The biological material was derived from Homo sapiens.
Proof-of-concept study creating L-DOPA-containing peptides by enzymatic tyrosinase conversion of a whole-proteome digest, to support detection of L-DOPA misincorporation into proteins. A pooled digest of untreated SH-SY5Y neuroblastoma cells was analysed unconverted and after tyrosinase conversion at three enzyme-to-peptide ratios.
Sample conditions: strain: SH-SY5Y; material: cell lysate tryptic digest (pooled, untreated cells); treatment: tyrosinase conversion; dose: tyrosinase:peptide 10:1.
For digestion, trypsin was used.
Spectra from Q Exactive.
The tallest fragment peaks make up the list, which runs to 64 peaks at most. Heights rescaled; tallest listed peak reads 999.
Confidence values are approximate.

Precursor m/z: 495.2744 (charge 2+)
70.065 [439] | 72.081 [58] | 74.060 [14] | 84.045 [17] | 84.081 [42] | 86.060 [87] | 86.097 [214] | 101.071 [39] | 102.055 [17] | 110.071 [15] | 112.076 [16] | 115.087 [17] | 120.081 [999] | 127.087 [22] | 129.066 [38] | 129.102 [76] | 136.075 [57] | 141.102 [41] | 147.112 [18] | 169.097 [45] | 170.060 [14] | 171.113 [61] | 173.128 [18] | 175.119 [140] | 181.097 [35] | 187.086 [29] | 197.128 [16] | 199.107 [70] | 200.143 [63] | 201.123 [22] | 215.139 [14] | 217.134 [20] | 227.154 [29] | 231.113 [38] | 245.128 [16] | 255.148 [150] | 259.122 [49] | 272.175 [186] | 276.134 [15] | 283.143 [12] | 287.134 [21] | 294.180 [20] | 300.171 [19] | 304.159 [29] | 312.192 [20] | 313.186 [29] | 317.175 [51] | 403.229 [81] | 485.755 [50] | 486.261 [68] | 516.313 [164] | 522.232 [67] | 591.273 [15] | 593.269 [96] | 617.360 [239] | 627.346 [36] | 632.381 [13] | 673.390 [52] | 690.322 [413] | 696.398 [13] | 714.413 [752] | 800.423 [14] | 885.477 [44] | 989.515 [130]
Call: GAFPTIVER, 99%
Chemical formula: C45H72N12O13 | Precursor error: +0.1 ppm | Bond coverage: 7 of 8 | Organism: Homo sapiens | Precursor neutral mass: 988.534 Da | Termini: one end was not made by the enzyme | Order not fixed by the main ion series: G1-A2
What each peak is:
70.065 [439] [imm. P] | 72.081 [58] [imm. V] | 74.060 [14] [imm. T] | 84.045 [17] [imm. E-H2O] | 84.081 [42] [none] | 86.060 [87] [none] | 86.097 [214] [imm. L/I] | 101.071 [39] [a2] | 102.055 [17] [imm. E] | 110.071 [15] [none] | 112.076 [16] [none] | 115.087 [17] [none] | 120.081 [999] [imm. F] | 127.087 [22] [none] | 129.066 [38] [b2] | 129.102 [76] [none] | 136.075 [57] [none] | 141.102 [41] [none] | 147.112 [18] [none] | 169.097 [45] [none] | 170.060 [14] [none] | 171.113 [61] [internal PT-CO] | 173.128 [18] [none] | 175.119 [140] [y1] | 181.097 [35] [internal PT-H2O] | 187.086 [29] [none] | 197.128 [16] [internal TI-H2O] | 199.107 [70] [internal PT] | 200.143 [63] [none] | 201.123 [22] [none] | 215.139 [14] [internal TI] | 217.134 [20] [internal FP-CO] | 227.154 [29] [none] | 231.113 [38] [none] | 245.128 [16] [internal FP] | 255.148 [150] [none] | 259.122 [49] [none] | 272.175 [186] [none] | 276.134 [15] [b3] | 283.143 [12] [none] | 287.134 [21] [y2-NH3] | 294.180 [20] [internal PTI-H2O] | 300.171 [19] [none] | 304.159 [29] [y2] | 312.192 [20] [internal PTI] | 313.186 [29] [none] | 317.175 [51] [none] | 403.229 [81] [y3] | 485.755 [50] [none] | 486.261 [68] [none] | 516.313 [164] [y4] | 522.232 [67] [none] | 591.273 [15] [none] | 593.269 [96] [none] | 617.360 [239] [y5] | 627.346 [36] [none] | 632.381 [13] [none] | 673.390 [52] [none] | 690.322 [413] [none] | 696.398 [13] [y6-H2O] | 714.413 [752] [y6] | 800.423 [14] [none] | 885.477 [44] [none] | 989.515 [130] [none]